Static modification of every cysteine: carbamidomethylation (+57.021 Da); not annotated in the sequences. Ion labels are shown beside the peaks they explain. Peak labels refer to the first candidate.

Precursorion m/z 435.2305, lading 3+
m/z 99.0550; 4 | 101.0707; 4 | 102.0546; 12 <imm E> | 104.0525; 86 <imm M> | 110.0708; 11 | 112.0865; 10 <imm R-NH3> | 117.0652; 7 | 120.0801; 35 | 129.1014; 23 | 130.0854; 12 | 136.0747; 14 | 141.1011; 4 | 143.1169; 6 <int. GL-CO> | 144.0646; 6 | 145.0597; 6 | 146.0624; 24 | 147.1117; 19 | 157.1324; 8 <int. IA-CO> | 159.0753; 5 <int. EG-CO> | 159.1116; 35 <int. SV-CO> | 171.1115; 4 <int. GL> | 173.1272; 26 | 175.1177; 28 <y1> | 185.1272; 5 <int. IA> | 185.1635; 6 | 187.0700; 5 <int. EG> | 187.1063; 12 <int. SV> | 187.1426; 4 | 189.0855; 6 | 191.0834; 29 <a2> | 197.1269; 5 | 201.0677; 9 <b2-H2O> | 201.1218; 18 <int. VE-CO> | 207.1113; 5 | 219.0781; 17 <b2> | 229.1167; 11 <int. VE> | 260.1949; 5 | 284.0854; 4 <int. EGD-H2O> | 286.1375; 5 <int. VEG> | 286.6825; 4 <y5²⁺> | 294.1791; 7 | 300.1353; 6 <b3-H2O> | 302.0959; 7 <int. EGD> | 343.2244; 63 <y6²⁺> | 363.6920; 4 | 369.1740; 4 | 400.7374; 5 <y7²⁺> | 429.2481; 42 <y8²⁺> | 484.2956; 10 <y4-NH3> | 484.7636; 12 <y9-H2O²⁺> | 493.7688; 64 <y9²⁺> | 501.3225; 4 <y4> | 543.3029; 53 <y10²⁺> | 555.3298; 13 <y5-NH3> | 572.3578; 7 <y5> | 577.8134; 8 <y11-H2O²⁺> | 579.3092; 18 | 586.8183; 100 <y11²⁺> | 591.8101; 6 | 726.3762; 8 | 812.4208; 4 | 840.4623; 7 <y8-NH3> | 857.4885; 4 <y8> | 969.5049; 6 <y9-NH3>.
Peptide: MSVEGDIAGLRR (confidence 0.99)
Chemical formula: C53H94N18O18S
Bond coverage: 9 of 11
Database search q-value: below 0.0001
Organism: Sparus aurata
Order not shown by the fragments: G9-R11

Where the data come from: Organism(s): Sparus aurata. Digested with trypsin. Analysis was carried out on Q Exactive.